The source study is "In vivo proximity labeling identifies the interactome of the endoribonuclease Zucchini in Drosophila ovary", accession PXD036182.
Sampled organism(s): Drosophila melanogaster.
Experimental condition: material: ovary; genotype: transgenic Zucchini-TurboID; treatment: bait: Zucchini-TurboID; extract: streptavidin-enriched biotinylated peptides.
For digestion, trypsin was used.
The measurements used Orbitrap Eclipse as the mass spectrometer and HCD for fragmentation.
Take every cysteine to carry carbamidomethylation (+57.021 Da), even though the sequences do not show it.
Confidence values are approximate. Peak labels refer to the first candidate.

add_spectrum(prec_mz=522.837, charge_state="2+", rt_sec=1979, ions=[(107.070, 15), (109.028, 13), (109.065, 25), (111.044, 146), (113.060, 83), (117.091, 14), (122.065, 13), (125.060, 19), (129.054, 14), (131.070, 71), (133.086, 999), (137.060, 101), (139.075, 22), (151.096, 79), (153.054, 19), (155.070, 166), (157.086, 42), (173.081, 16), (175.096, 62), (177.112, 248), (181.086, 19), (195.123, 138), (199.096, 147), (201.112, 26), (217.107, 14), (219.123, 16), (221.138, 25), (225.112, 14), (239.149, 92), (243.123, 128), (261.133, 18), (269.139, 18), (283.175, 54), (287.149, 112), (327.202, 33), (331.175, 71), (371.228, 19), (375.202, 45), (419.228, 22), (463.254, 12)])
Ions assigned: 371.228 (b3)
Best hit: KLEITISIK, 0.60
Neutral mass: 1043.659 Da